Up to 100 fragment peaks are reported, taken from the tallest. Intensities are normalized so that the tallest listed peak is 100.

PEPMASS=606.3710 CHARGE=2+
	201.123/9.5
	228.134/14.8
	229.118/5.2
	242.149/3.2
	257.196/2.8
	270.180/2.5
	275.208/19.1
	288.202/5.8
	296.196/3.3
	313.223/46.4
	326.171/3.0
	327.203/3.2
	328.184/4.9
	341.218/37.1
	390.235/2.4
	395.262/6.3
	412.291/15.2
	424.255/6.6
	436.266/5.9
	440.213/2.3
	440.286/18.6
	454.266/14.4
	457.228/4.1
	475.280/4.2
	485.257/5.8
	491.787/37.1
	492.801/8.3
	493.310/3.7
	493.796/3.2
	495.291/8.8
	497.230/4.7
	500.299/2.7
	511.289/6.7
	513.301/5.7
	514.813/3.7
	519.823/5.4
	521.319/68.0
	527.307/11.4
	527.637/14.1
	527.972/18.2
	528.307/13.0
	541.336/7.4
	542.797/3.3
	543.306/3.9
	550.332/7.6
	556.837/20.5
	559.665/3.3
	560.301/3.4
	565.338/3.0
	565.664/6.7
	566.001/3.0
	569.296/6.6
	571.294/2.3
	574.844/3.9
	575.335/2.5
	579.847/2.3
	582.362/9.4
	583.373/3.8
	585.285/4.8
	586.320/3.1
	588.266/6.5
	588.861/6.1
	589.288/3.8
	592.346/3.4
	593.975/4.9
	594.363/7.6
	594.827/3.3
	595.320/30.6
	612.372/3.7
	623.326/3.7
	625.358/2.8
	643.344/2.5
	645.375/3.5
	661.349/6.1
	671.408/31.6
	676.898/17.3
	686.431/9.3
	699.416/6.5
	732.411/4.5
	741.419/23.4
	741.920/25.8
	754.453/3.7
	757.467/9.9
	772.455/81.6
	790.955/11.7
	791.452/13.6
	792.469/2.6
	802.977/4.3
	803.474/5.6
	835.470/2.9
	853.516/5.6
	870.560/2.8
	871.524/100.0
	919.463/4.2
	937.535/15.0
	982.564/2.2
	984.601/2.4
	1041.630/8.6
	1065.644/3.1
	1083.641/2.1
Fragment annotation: 201.123 [internal VT]; 228.134 [b(3)]; 229.118 [internal LN(+0.98)]; 242.149 [internal AGI]; 257.196 [y(2)-H2O]; 270.180 [internal GIV]; 275.208 [y(2)]; 313.223 [a(4)]; 326.171 [internal PLN(+0.98)]; 341.218 [b(4)]; 390.235 [y(3)]; 412.291 [a(5)]; 436.266 [y(8)²⁺]; 440.286 [b(5)]; 454.266 [internal PLN(+0.98)K]; 521.319 [y(10)²⁺]; 541.336 [b(6)]; 556.837 [y(11)²⁺]; 594.363 [b(7)-H2O]; 612.372 [b(7)]; 671.408 [y(6)]; 772.455 [y(7)]; 853.516 [y(8)-H2O]; 871.524 [y(8)]; 937.535 [b(10)]; 984.601 [y(9)]; 1041.630 [y(10)]
Putative peptide: VAGIVTAPLN(+0.98)KK (99%)
Chemical formula: C55H98N14O16 | Calculated monoisotopic mass: 1210.7285 Da | Mass error: -0.9 ppm | Explained intensity: 53% | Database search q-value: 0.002 | Measured neutral mass: 1210.727 Da

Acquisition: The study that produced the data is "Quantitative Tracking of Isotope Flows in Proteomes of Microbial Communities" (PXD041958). Chemoautotrophic acid mine drainage biofilms grown in laboratory bioreactors with (15NH4)2SO4 as nitrogen source; whole-cell protein extract digested and analysed by LC-MS/MS on an LTQ Orbitrap Velos with Orbitrap MS2. Conditions of this sample: organism: acid mine drainage microbial community; material: biofilm; time: time point 0; setting: laboratory bioreactor, 40 °C, aerobic. The digestion used trypsin. Recorded with CID fragmentation (instrument: LTQ Orbitrap Velos).